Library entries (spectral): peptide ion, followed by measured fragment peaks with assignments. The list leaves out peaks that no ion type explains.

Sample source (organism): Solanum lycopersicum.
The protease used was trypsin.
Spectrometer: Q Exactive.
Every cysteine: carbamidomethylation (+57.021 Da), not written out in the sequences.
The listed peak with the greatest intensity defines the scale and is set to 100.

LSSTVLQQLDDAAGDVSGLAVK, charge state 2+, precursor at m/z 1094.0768
147.1131 [16] [y1] | 201.1231 [23] [b2] | 242.1495 [25] [int. LQ] | 246.1806 [14] [y2] | 270.1436 [22] [b3-H2O]
317.2184 [20] [y3] | 357.1751 [28] [int. QLD] | 370.2089 [14] [int. LQQ] | 371.1934 [48] [b4-H2O] | 470.2603 [27] [b5-H2O]
488.2699 [19] [b5] | 574.3601 [29] [y6] | 673.4278 [26] [y7] | 845.4754 [69] [y9] | 916.5028 [59] [y10]
987.5508 [51] [y11] | 1217.6083 [73] [y13] | 1330.6809 [100] [y14] | 1441.7350 [52] [y15-NH3] | 1569.7733 [28] [y16-NH3]
1586.7754 [21] [y16] | 1699.9005 [54] [y17]
Match confidence: near certain

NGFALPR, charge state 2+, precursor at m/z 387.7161
120.0811 [60] [immonium F] | 144.0769 [16] [a2] | 157.1338 [12] [int. AL-CO] | 158.0923 [3] [y1-NH3] | 172.0717 [26] [b2]
175.1191 [26] [y1] | 185.1285 [6] [int. AL] | 191.1180 [3] [int. FA-CO] | 219.1130 [3] [int. FA] | 255.1450 [34] [y2-NH3]
272.1718 [40] [y2] | 276.1345 [4] [int. GFA] | 302.1130 [8] [b3-NH3] | 319.1398 [13] [b3] | 385.2559 [26] [y3]
456.2930 [100] [y4] | 603.3599 [28] [y5] | 660.3854 [22] [y6]
Match confidence: near certain

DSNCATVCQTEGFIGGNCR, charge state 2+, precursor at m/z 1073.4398
175.1188 [6] [y1] | 289.0970 [8] [int. CQ] | 335.1487 [7] [y2] | 477.1378 [6] [b4] | 506.2214 [8] [y4]
548.1815 [6] [b5] | 563.2358 [70] [y5] | 631.2162 [8] [b6-H2O] | 632.2067 [6] [b6-NH3] | 676.3204 [36] [y6]
880.4057 [55] [y8] | 1009.4572 [26] [y9] | 1110.4854 [35] [y10] | 1221.5219 [7] [y11-NH3] | 1238.5570 [18] [y11]
1381.5765 [19] [y12-NH3] | 1398.5897 [100] [y12] | 1497.6578 [35] [y13] | 1598.6995 [31] [y14]
Match confidence: near certain

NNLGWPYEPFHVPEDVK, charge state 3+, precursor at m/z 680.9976
120.0811 [61] [immonium F] | 129.1021 [39] [y1-H2O] | 130.0861 [19] [y1-NH3] | 136.0754 [15] [immonium Y] | 147.1125 [49] [y1]
159.0917 [58] [immonium W] | 212.0663 [38] [b2-NH3] | 229.0936 [100] [b2] | 233.1279 [35] [int. PY-CO] | 246.1814 [55] [y2]
261.1229 [42] [int. PY] | 342.1298 [15] [int. PED] | 342.1778 [26] [b3] | 390.1649 [39] [int. PYE] | 399.1992 [15] [b4]
441.1972 [15] [int. VPED] | 534.2820 [15] [y9(2+)] | 587.3045 [87] [y5] | 589.7949 [14] [y10-H2O(2+)] | 590.3023 [14] [y10-H2O(2+)+i]
728.8587 [45] [y12(2+)] | 771.3450 [23] [int. PYEPFH] | 823.4310 [16] [y7] | 1067.5552 [66] [y9] | 1456.7177 [13] [y12]
Match confidence: near certain

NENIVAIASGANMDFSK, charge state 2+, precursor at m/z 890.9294
120.0813 [17] [immonium F] | 129.1023 [26] [y1-H2O] | 147.1128 [12] [y1] | 216.0984 [11] [a2] | 226.0832 [8] [b2-H2O]
244.0928 [96] [b2] | 327.2039 [8] [int. NIV] | 341.1104 [10] [b3-NH3] | 358.1360 [100] [b3] | 381.2126 [21] [y3]
443.2256 [22] [a4] | 454.1981 [8] [b4-NH3] | 471.2186 [47] [b4] | 496.2418 [12] [y4] | 570.2919 [11] [b5]
624.3027 [12] [b6-NH3] | 627.2830 [9] [y5] | 741.3236 [12] [y6] | 869.3828 [35] [y8] | 956.4138 [45] [y9]
1027.4493 [66] [y10] | 1140.5339 [51] [y11] | 1193.5702 [8] [y12-H2O] | 1211.5732 [58] [y12] | 1310.6464 [54] [y13]
Match confidence: near certain

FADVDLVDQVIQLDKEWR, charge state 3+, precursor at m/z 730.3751
120.0810 [100] [immonium F] | 191.1177 [39] [a2] | 219.1135 [18] [b2] | 330.1310 [15] [int. DVD] | 334.1398 [26] [b3]
343.1613 [5] [int. VDQ] | 443.2144 [13] [int. DVDL] | 618.3384 [13] [y4] | 733.3669 [5] [y5] | 764.9073 [6] [y12(2+)]
821.4566 [13] [y13(2+)] | 846.4523 [15] [y6] | 878.9611 [24] [y14(2+)] | 974.5002 [23] [y7] | 1087.5906 [33] [y8]
1186.6626 [6] [y9] | 1429.7385 [7] [y11]
Match confidence: very likely